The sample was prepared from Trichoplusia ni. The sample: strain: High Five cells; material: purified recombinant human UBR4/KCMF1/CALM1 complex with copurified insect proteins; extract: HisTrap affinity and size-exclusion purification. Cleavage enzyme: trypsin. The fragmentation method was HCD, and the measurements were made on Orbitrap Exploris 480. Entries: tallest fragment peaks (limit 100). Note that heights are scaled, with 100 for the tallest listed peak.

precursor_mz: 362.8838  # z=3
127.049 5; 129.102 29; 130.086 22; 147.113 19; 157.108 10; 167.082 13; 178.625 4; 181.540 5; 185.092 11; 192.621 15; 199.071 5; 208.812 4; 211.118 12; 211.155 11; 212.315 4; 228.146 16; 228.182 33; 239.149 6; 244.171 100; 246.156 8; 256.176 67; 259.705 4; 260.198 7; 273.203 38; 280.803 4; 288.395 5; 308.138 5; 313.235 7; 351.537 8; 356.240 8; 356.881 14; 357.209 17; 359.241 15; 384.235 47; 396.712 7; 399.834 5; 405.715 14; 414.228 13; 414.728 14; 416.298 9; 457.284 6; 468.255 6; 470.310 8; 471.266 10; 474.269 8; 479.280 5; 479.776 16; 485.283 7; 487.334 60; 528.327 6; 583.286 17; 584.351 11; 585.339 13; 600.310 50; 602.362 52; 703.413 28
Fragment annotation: 147.113 [y1 +K], 260.198 [y2 +L], 416.298 [y3 +R], 487.334 [y4 +A], 244.171 [y4^2], 602.362 [y5 +D], 703.413 [y6 +T], 256.176 [b2 +RV], 384.235 [b3 +Q], 192.621 [b3^2], 485.283 [b4 +T], 600.310 [b5 +D], 414.228 [b7^2 +AR], 129.102 [y1-H2O], 130.086 [y1-NH3], 470.310 [y4-NH3], 584.351 [y5-H2O], 585.339 [y5-NH3], 239.149 [b2-NH3], 468.255 [b4-NH3], 583.286 [b5-NH3], 405.715 [b7-NH3^2], 228.182 [a2], 356.240 [a3], 356.881 [parent-H2O^3], 357.209 [parent-NH3^3], 228.146 [int AR]
ID: RVQTDARLK [very strong, 99%]
Calculated mass: 1085.6305 Da | Share of listed intensity explained: 73% | Source protein: Probable rRNA-processing protein EBP2 homolog (LOC113495264, A0A7E5VN60) | Neutral mass: 1085.630 Da